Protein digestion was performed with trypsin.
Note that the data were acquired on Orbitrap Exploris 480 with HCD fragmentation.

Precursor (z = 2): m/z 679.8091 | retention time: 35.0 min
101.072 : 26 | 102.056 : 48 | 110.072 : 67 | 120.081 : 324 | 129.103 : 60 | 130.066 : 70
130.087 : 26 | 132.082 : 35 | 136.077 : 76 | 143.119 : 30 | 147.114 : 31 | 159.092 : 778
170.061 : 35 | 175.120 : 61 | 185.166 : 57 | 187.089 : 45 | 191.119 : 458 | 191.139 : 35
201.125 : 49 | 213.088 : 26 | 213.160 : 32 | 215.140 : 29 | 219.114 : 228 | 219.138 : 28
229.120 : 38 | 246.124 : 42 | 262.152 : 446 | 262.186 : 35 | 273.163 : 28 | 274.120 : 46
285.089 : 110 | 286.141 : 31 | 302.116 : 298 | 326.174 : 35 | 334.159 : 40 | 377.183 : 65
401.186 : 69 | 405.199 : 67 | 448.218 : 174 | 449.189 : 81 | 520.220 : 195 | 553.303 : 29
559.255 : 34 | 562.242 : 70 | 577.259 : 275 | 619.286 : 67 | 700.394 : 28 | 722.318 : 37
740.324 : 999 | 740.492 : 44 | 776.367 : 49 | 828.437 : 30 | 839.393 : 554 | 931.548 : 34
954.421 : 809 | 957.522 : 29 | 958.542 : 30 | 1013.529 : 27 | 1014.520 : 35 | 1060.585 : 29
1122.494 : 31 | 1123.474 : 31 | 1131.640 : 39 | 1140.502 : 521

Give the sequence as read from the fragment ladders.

The precursor m/z of 679.8091 at charge 2+ translates to a neutral mass of 1357.604 Da.

Here is the y series, read from the C-terminus and starting from water plus a proton (19.018):
y1 175.120: +156.102 = R
y2 262.152: +87.032 = S
y3 377.183: +115.031 = D
y4 448.218: +71.035 = A
y5 577.259: +129.041 = E
y6 740.324: +163.065 = Y
y7 839.393: +99.069 = V
y8 954.421: +115.028 = D
y9 1140.502: +186.081 = W
Mass difference, last y ion to MH+: 218.11 = tentatively A + F, order unknown

b series (read from the N-terminus; start 1.007, a proton):
b2 219.114: +218.107 = tentatively A + F, order unknown
b4 520.220: +301.106 = tentatively D + W, order unknown
b5 619.286: +99.066 = V

These steps get as far as [218.107 Da]WDVYEADSR, leaving the gaps open.

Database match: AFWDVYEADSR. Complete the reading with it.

218.107 Da is AF, whose residues add up to 218.106.
Total: 1357.594 Da calculated, 1357.604 Da from the precursor.

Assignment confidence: firm, 99%
Fragment matches: 740.324 y6 | 954.421 y8 | 159.092 W immonium | 839.393 y7 | 1140.502 y9 | 191.119 a2 | 262.152 y2 | 120.081 F immonium | 302.116 int(WD) | 577.259 y5 | 219.114 b2 | 520.220 b4 | 448.218 y4 | 136.077 Y immonium | 562.242 y9-NH3²⁺ | 401.186 int(WDV) | 619.286 b5 | 377.183 y3 | 175.120 y1 | 102.056 E immonium | 274.120 int(WD-CO) | 334.159 int(FW) | 722.318 y6-H2O | 559.255 y5-H2O | 1123.474 y9-NH3 | 1122.494 y9-H2O